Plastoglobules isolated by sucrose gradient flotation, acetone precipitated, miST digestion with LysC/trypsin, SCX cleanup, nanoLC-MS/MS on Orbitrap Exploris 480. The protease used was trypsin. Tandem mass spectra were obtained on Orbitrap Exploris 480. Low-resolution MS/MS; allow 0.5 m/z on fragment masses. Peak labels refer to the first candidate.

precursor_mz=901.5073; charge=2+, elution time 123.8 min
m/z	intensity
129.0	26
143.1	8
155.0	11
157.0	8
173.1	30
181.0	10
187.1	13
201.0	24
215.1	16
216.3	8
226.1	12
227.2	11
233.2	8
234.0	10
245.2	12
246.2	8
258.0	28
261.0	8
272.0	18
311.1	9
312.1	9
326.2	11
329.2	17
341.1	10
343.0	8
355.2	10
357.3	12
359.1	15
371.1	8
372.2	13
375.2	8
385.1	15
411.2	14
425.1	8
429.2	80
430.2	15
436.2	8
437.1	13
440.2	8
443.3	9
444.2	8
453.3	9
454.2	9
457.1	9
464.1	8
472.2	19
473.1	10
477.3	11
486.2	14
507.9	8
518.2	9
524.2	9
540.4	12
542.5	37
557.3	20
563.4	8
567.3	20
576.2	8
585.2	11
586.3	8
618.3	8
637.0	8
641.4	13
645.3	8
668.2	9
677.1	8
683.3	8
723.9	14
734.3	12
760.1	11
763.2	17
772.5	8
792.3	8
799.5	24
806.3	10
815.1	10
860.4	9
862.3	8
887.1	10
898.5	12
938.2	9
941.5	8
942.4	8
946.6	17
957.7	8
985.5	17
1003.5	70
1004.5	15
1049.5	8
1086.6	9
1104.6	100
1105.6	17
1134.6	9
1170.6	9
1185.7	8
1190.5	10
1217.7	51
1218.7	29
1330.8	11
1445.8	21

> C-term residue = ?
Lysine, written K.

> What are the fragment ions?
372.2 → y3
429.2 → y4
542.5 → y5
641.4 → y6
946.6 → y9
1003.5 → y10
1104.6 → y11
1217.7 → y12
1330.8 → y13
1445.8 → y14
201.0 → b2
357.3 → b4
472.2 → b5
585.2 → b6
355.2 → y3-NH3
1086.6 → y11-H2O
454.2 → b5-H2O
567.3 → b6-H2O
173.1 → a2
329.2 → a4
557.3 → a6
799.5 → y8 or b8
985.5 → b10-H2O or y10-H2O
430.2 → y4 isotope
1004.5 → y10 isotope
1105.6 → y11 isotope
1218.7 → y12 isotope

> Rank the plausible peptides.
SLGVDILTGFGTVLGPQK (prob. 99%)